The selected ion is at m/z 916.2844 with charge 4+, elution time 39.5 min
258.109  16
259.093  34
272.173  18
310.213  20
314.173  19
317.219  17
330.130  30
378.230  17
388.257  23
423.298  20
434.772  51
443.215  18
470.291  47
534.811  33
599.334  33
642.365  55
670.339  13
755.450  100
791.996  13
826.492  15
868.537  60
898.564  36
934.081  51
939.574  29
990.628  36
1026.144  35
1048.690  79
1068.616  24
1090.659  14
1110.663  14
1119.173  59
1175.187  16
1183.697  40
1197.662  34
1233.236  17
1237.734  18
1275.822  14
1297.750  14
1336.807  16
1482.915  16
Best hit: M[+15.9949]GKPLVIIAEEVEGEALATLVVNKLRGTLNVAAVK
P(correct): 99%
Modified residues: oxidation on M1 | Theoretical neutral mass: 3661.0852 Da | Error: +6.4 ppm | Bond coverage: 17 of 34 | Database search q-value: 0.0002 | Taxon: Nitrospira moscoviensis | Neutral mass: 3661.108 Da | Residues the ladder does not order: M1-K3, P4-V6, T19-V21, V22-V31, A33-K35
Ion assignments: y3+ +AVK at 317.22; y4+ +A at 388.26; y14+ at 1482.92; y17++ +TLV at 898.56; y18++ +A at 934.08; y19++ +L at 990.63; y20++ +A at 1026.14; y21++ +E at 1090.66; y22++ +G at 1119.17; y23++ +E at 1183.70; y24++ +V at 1233.24; y25++ +E at 1297.75; y32+++ at 1110.66; b6+ at 642.37; b7+ +I at 755.45; b7++ at 378.23; b8+ +I at 868.54; b8++ at 434.77; b9+ +A at 939.57; b9++ at 470.29; b10+ +E at 1068.62; b10++ at 534.81; b11+ +E at 1197.66; b11++ at 599.33; y23-NH3++ at 1175.19; internal GEA at 258.11; internal EE at 259.09; internal PLV at 310.21; internal IAE at 314.17; internal AEE at 330.13; internal PLVI at 423.30; internal IAEE at 443.22

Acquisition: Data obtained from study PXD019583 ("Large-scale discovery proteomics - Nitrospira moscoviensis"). Origin (species): Nitrospira moscoviensis. Conditions of this sample: strain: M-1; genome: NZ_CP011801.1; material: cells; medium: NOB mineral salts medium with nitrite; setting: membrane bioreactor, steady state; extract: membrane protein fraction (DDM solubilised). The proteins had been digested by trypsin. Instrument used: Q Exactive.